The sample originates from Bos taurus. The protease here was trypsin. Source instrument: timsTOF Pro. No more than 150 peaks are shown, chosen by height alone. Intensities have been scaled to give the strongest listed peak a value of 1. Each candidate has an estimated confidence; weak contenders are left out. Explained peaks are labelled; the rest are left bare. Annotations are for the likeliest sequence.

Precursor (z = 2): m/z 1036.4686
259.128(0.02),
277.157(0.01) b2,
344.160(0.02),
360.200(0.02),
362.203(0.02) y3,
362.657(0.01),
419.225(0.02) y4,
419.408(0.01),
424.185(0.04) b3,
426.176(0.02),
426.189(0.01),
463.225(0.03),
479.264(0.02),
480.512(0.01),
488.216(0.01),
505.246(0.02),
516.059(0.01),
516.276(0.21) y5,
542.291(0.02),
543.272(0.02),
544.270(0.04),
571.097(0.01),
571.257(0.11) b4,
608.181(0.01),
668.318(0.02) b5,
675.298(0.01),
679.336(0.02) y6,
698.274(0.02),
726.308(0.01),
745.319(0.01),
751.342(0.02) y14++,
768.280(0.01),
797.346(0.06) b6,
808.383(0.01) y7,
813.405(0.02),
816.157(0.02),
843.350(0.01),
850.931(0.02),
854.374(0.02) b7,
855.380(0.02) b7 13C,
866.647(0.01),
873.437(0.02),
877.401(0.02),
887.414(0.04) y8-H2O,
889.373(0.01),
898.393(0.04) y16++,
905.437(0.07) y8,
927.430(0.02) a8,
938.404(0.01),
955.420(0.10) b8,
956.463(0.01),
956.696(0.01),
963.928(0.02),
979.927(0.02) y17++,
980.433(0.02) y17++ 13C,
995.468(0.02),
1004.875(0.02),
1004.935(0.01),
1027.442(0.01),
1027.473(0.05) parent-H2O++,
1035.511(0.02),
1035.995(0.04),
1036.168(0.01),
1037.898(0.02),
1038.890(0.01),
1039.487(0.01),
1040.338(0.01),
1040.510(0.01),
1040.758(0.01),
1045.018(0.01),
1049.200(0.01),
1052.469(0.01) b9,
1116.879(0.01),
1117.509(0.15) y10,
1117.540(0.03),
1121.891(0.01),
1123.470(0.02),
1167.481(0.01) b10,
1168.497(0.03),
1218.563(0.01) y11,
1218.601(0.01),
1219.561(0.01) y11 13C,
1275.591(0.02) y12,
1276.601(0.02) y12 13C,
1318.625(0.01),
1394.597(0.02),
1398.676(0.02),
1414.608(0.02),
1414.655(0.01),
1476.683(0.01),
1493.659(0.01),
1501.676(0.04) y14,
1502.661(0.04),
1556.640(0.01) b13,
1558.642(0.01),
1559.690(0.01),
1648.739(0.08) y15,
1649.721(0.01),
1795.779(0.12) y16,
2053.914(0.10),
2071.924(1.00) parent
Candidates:
  IYM[Oxidation]FPEGTPDPEYPGNTK (99%)
Modifications: oxidation on M3 | Elemental formula: C94H134N20O31S | Theoretical neutral mass: 2070.9245 Da | Error: -0.9 ppm | Intensity explained: 69% | Backbone bonds with an ion: 15 of 17 | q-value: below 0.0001 | Measured neutral mass: 2070.923 Da | Order not fixed by the main ion series: N16-K18